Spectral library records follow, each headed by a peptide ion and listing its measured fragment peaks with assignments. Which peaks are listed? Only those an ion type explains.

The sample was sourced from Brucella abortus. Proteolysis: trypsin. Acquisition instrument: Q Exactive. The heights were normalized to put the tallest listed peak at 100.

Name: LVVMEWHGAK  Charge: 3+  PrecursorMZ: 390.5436
129.103 8 y1-H2O
130.087 6 y1-NH3
147.113 9 y1
159.092 11 W immonium
171.150 29 int. VV-CO
185.165 100 a2
195.088 11 int. HG
199.145 8 int. VV
203.122 53 int. VM-CO
213.161 26 b2
231.117 13 int. VM
275.172 21 y3
296.152 6 int. WH-CO
324.146 13 int. WH
394.222 4 y4-H2O
412.229 40 y4
429.701 16 y7^2+
435.177 3 int. EWH-H2O
453.191 11 int. EWH
510.207 4 int. EWHG
598.311 34 y5
709.339 14 y6-H2O
727.353 58 y6
858.397 66 y7
957.463 5 y8
Certainty: 0.99